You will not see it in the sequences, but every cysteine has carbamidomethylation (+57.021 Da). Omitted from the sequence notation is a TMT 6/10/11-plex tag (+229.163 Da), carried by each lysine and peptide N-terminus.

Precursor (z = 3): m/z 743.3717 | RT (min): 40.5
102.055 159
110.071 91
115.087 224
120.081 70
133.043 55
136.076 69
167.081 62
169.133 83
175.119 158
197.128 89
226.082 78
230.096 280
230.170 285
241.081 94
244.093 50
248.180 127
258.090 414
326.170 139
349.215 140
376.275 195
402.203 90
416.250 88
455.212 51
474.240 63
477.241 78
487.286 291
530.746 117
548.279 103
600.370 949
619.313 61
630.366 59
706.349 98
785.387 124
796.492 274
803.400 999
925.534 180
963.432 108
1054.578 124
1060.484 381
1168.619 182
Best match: WALPVEENPCPSAATSNR
How sure: confident, 99%
Also possible: n/a
Chemical formula: C93[13C]4H151N26[15N]O31S
Calculated monoisotopic mass: 2227.0895 Da
Precursor mass error: +1.7 ppm
Measured neutral mass: 2227.093 Da
Fragment ions: y8 (803.400), b3 (600.370), int. PC (258.090), y10 (1060.484), b2 (487.286), intact tag (230.170), int. PC-CO (230.096), b5 (796.492), b8 (1168.619), b6 (925.534), Imm-E (102.055), y1 (175.119), int. PVE (326.170), b7 (1054.578), y8-H2O (785.387), y10++ (530.746), y9 (963.432), y5 (548.279), y7 (706.349), y8++ (402.203), int. PV (197.128), b1 (416.250), int. PV-CO (169.133), y4 (477.241), int. EN-H2O (226.082), y6 (619.313), Imm-C(cam) (133.043), int. PVEE (455.212), int. EN (244.093)

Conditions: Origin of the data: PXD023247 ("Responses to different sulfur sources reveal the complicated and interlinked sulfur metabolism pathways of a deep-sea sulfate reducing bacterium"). The analysed material came from Oceanidesulfovibrio marinus. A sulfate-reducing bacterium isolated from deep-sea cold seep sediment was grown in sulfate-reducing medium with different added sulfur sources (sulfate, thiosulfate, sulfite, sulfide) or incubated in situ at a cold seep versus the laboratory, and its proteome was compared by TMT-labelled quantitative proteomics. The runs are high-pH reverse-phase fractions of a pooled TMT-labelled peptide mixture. Sample details: run type: fraction series; strain: CS1; material: cells. Enzymatic digestion was performed using trypsin. Mass spectrometer: Q Exactive Plus. Fragmentation method: HCD.